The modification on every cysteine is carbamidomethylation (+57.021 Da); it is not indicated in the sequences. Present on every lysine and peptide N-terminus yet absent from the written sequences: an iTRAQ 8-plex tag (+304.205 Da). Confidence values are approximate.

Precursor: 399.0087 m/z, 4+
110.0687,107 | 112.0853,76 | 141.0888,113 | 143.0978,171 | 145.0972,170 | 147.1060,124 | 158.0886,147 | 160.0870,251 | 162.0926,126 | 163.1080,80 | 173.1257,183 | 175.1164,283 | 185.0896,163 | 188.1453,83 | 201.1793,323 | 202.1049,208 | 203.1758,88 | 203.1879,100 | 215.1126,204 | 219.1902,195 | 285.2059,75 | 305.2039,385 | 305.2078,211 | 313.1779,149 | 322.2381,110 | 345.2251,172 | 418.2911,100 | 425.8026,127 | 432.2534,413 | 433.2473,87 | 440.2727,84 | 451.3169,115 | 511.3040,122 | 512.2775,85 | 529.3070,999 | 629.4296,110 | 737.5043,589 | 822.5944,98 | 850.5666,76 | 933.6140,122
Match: KITLPSIGR, near certain
Calculated monoisotopic mass: 1592.0235 Da; Precursor mass error: -11.1 ppm; Explained intensity: 48%; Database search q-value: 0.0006; Protein match: SEC23-interacting protein (Sec23ip, Q6NZC7); Position in protein: 515-523; Organism: Mus musculus; Observed mass: 1592.006 Da; Order not fixed by the main ion series: T3-L4, I7-G8
Assignments: 112.0853 (imm(R-NH3)), 158.0886 (y1-NH3), 175.1164 (y1), 185.0896 (PS internal), 215.1126 (y2-NH3), 345.2251 (y3), 425.8026 (b2^2), 432.2534 (y4), 511.3040 (y5-H2O), 512.2775 (y5-NH3), 529.3070 (y5), 737.5043 (b1), 822.5944 (a2), 933.6140 (b3-H2O)

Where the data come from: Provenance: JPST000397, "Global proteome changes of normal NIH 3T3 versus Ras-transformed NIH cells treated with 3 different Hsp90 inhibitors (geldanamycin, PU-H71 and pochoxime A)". Material from Mus musculus was analysed. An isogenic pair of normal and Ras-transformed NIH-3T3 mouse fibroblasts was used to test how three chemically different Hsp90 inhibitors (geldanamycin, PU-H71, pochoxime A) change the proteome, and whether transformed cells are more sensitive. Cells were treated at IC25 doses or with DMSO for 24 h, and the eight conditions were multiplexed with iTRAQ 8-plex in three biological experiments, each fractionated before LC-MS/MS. Recorded for this sample: material: cultured fibroblast cells; time: 24 h treatment; medium: DMEM with 10% fetal bovine serum; mixed in run: normal NIH-3T3 and Ras-transformed NIH-3T3 cells treated with vehicle (DMSO), geldanamycin, PU-H71 or pochoxime A. Proteins were digested with trypsin. Instrument | TripleTOF 5600.